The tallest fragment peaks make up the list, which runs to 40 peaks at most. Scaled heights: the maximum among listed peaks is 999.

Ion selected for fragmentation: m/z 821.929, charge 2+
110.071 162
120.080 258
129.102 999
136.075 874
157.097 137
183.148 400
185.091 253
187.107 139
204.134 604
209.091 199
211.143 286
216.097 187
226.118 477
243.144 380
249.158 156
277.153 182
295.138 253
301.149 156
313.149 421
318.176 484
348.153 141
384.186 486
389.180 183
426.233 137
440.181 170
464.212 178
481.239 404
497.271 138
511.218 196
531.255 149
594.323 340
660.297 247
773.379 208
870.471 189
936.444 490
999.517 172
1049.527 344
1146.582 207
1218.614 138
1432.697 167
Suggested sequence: LPSQAFEYILYNKG
Certainty: high, 98%
Theoretical neutral mass: 1641.8403 Da
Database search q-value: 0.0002
Species: Homo sapiens
Order not shown by the fragments: L1-P2, S3-Q4, K13-G14
Explained peaks: {"immonium Y": 136.075, "y2": 204.134, "b8": 936.444, "internal-PSQA": 384.186, "y3": 318.176, "internal-PSQ": 313.149, "y4": 481.239, "a2": 183.148, "internal-NK": 243.144, "b9": 1049.527, "y5": 594.323, "b2": 211.143, "immonium F": 120.080, "internal-PS": 185.091, "internal-PSQ-H2O": 295.138, "internal-PSQAFE": 660.297, "b7": 773.379, "y9": 1146.582, "internal-AFEY": 511.218, "y7": 870.471, "internal-SQ": 216.097, "internal-YI": 277.153, "y4-NH3": 464.212, "y8": 999.517, "internal-FEY": 440.181, "y12": 1432.697, "y3-NH3": 301.149, "internal-YI-CO": 249.158, "internal-PSQAF": 531.255, "internal-AFE": 348.153, "y2-NH3": 187.107, "b5": 497.271, "b4": 426.233, "internal-PS-CO": 157.097}

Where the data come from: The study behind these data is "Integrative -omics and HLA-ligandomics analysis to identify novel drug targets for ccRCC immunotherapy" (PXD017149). Derived from Homo sapiens. Recorded for this sample: material: tumor tissue; clinical group: clear cell renal cell carcinoma; extract: HLA class II peptides (Tü39 and L243 immunoprecipitation). A protease was not used on the sample before the peptides were measured. The fragmentation method was HCD, and the measurements were made on LTQ Orbitrap.